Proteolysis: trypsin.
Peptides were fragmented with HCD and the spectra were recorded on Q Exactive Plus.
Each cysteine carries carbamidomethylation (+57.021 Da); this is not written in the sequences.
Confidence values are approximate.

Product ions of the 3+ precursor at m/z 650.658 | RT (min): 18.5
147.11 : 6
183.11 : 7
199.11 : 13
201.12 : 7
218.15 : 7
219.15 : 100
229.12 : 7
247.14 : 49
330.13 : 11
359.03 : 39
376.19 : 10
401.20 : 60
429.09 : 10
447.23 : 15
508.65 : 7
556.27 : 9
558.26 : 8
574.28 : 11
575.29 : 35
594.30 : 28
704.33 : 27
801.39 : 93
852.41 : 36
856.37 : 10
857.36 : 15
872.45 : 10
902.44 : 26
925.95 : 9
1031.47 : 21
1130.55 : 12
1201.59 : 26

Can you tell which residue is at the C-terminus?
That is arginine (R).

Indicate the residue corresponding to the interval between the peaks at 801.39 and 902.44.
The spacing comes out at 101.05. That corresponds to threonine (T), residue mass 101.05.

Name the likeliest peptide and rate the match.
VFSEGTKAVETPEQANSR
Assignment confidence: 0.99

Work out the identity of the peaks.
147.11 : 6 [none]
183.11 : 7 [none]
199.11 : 13 [internal-TP]
201.12 : 7 [internal-VE-CO]
218.15 : 7 [none]
219.15 : 100 [a2+]
229.12 : 7 [internal-VE]
247.14 : 49 [b2+]
330.13 : 11 [none]
359.03 : 39 [none]
376.19 : 10 [y3+]
401.20 : 60 [y7++]
429.09 : 10 [none]
447.23 : 15 [y4+]
508.65 : 7 [none]
556.27 : 9 [none]
558.26 : 8 [y5-NH3+]
574.28 : 11 [none]
575.29 : 35 [y5+]
594.30 : 28 [none]
704.33 : 27 [y6+]
801.39 : 93 [y7+]
852.41 : 36 [y16++]
856.37 : 10 [none]
857.36 : 15 [none]
872.45 : 10 [none]
902.44 : 26 [y8+]
925.95 : 9 [y17++]
1031.47 : 21 [y9+]
1130.55 : 12 [y10+]
1201.59 : 26 [y11+]

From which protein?
M28 Zn-Peptidase (CCNA_00933, A0A0H3C4Z2), residues 239 to 256.